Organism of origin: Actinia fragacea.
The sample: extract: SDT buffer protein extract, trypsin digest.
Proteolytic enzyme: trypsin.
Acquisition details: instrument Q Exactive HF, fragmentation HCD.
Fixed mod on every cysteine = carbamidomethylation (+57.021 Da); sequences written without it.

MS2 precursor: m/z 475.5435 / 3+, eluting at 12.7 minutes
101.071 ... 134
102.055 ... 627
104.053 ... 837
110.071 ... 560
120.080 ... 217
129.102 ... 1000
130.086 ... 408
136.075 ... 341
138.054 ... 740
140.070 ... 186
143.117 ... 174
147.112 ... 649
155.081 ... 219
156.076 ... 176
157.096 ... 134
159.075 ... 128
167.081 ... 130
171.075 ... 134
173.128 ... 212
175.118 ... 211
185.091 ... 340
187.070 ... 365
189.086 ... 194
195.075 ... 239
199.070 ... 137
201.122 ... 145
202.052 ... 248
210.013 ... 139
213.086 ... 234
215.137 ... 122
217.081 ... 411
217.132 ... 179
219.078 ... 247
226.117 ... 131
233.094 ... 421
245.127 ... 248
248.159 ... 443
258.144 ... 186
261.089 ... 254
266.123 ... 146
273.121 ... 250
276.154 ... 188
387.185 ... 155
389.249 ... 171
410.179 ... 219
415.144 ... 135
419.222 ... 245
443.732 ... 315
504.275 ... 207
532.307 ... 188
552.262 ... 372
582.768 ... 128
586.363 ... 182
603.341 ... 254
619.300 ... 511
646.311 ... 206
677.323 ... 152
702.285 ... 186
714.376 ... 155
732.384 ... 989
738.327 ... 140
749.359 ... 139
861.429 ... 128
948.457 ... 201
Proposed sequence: METDSELDDNKK
Confidence: almost certain
Formula: C56H93N15O26S; Precursor mass error: -3.5 ppm; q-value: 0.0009; Source protein: Stress-induced-phosphoprotein 1 (LOC116296946, A0A6P8I070); Residues: 222-233; Precursor neutral mass: 1423.609 Da; Order taken from the database: M1-E2, T3-D4, N10-K11
Labelled peaks: y1 = 147.112, y3 = 389.249, y4 = 504.275, y5 = 619.300, y6 = 732.384, y7 = 861.429, y8 = 948.457, y10^2 = 582.768, b2 = 261.089, y1-18 = 129.102, y1-17 = 130.086, y6-18 = 714.376, a2 = 233.094, immonium E = 102.055, immonium M = 104.053